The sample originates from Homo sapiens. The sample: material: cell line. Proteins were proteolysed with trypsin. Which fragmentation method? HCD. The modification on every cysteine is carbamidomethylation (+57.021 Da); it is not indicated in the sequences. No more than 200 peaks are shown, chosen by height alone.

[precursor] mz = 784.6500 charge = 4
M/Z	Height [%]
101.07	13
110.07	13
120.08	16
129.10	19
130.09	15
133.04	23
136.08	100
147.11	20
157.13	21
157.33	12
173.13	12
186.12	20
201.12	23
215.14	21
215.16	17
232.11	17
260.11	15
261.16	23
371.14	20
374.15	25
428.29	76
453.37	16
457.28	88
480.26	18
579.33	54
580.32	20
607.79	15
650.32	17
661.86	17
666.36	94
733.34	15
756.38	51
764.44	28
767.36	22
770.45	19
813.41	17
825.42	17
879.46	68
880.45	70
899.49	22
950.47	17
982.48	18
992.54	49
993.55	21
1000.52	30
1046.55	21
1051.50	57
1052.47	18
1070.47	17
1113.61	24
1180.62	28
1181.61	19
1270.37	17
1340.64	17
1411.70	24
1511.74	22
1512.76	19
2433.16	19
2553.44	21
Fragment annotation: y1 147.11, y2 261.16, y4 457.28, y7 764.44, y8 879.46, y9 992.54, y11 1180.62, b5 480.26, b6 579.33, b7 666.36, b11 1051.50, b12²⁺ 607.79, b15 1511.74, b15²⁺ 756.38, y1-H2O 129.10, y1-NH3 130.09, int(IT) 215.14, immonium H 110.07, immonium C(cam) 133.04, immonium Y 136.08, y9 iso1 993.55, b15 iso1 1512.76
Possible sequences:
- THGIAVSPCGAYLAIITTEGMIN(deam)GLHPVNK | strong
Modified residues: deamidation on N23
Intensity explained: 51%
From protein: General transcription factor 3C polypeptide 4 (GTF3C4, Q9UKN8)
Residues whose order the peaks leave open: T1-A5, P8-A11, L13-I15, I16-E19, G20-M21, G24-H26, P27-V28